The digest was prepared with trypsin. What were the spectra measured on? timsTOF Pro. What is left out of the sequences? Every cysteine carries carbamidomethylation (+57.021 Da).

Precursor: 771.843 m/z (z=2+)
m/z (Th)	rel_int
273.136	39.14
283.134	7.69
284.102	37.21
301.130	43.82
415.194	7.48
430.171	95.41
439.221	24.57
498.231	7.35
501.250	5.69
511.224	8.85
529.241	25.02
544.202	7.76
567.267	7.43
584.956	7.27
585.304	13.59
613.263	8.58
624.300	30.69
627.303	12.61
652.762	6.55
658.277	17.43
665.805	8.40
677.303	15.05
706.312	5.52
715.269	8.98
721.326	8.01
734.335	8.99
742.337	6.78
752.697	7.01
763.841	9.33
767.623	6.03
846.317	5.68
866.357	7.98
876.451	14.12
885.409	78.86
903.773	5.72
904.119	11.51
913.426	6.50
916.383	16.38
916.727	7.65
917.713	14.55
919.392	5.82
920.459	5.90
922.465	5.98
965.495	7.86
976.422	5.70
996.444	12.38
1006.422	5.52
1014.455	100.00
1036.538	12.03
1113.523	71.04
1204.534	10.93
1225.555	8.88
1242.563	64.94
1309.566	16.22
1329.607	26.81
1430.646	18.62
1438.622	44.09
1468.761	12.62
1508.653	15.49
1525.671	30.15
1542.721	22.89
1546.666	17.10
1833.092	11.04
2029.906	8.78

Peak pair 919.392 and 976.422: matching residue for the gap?
A difference of 57.030 is observed; it matches glycine (G), residue mass 57.021.

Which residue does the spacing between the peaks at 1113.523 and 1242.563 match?
The peaks are 129.040 apart, matching glutamate (E) with residue mass 129.043.

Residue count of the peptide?
12 residues in total.

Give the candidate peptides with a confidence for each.
NWEVENFGQYEK
ID confidence: 99%

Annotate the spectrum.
[(273.14, "a2"), (284.10, "b2-NH3"), (301.13, "b2"), (430.17, "b3"), (439.22, "y3"), (501.25, "a4"), (511.22, "b4-H2O"), (529.24, "b4"), (624.30, "y5"), (658.28, "b5"), (706.31, "y11-NH3^2"), (885.41, "y7"), (919.39, "b7"), (976.42, "b8"), (996.44, "y8-H2O"), (1014.46, "y8"), (1113.52, "y9"), (1225.56, "y10-NH3"), (1242.56, "y10")]